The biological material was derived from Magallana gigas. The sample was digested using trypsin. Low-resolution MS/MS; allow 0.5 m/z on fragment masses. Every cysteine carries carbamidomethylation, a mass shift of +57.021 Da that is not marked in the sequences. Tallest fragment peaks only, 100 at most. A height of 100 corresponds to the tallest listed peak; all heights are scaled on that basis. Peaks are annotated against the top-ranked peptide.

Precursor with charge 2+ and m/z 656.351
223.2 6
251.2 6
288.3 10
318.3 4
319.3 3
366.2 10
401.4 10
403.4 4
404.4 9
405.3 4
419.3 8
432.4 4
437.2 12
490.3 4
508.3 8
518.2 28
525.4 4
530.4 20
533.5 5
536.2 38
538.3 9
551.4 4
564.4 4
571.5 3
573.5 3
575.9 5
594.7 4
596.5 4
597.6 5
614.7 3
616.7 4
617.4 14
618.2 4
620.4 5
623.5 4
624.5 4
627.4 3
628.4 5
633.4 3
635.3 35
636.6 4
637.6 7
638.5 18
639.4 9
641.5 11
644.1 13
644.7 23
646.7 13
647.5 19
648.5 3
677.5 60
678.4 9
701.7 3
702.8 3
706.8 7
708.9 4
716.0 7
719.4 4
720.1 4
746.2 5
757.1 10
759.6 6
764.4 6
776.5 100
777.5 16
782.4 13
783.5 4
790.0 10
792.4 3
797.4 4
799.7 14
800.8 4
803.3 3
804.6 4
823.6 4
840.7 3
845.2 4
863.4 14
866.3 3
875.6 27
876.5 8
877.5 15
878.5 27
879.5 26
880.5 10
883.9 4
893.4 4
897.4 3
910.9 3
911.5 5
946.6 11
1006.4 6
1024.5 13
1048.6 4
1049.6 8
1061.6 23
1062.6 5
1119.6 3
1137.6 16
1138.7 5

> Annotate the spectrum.
223.2 a2 | 251.2 b2 | 288.3 y2 | 366.2 b3 | 401.4 y3 | 419.3 b4-18 | 437.2 b4 | 508.3 a5 | 518.2 b5-18 | 530.4 y4 | 536.2 b5 | 617.4 b6-18 | 618.2 b6-18 M+1 | 635.3 b6 | 647.5 parent-18^2 | 677.5 y5 | 678.4 y5 M+1 | 764.4 b7-18 | 776.5 y6 | 777.5 y6 M+1 | 782.4 b7 | 783.5 b7 M+1 | 875.6 y7 | 876.5 y7 M+1 | 893.4 b8-18 | 911.5 b8 | 946.6 y8 | 1024.5 b9 | 1061.6 y9 | 1062.6 y9 M+1 | 1119.6 b10-18 | 1137.6 b10 | 1138.7 b10 M+1

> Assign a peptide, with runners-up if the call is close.
SYDAVVFEILR 0.99